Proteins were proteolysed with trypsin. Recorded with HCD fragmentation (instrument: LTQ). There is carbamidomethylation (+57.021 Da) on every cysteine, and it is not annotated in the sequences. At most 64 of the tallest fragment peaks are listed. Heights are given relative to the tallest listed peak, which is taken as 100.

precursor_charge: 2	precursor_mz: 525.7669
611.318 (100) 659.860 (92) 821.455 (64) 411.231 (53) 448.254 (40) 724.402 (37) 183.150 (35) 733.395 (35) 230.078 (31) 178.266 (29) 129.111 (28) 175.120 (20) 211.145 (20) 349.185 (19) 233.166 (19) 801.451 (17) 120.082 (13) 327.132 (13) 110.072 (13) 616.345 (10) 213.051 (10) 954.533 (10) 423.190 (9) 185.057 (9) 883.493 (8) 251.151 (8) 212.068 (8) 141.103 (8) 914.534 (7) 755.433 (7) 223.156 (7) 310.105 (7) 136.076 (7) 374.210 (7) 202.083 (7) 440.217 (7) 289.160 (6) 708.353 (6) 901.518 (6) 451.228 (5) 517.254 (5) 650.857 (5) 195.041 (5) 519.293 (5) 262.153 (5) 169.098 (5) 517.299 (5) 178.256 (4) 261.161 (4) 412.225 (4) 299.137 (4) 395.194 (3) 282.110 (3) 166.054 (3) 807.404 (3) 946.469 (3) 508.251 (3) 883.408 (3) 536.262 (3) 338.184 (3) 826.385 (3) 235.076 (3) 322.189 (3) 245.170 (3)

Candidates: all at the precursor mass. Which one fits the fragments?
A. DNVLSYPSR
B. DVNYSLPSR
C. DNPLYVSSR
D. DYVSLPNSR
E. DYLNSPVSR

Option C. Match counts for b and y ions: 5 for A, 2 for B, 11 for C, 2 for D and 2 for E.

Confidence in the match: almost certain
Labelled peaks: imm Y = 136.076, y1 = 175.120, int. PL-CO = 183.150, a2 = 202.083, int. PL = 211.145, b2-H2O = 212.068, b2-NH3 = 213.051, b2 = 230.078, y2 = 262.153, a3 = 299.137, b3-NH3 = 310.105, b3 = 327.132, y3 = 349.185, int. PLY = 374.210, y7 2+ = 411.231, b4-NH3 = 423.190, b4 = 440.217, y4 = 448.254, prec-NH3 2+ = 517.254, y5 = 611.318, y6 = 724.402, y7 = 821.455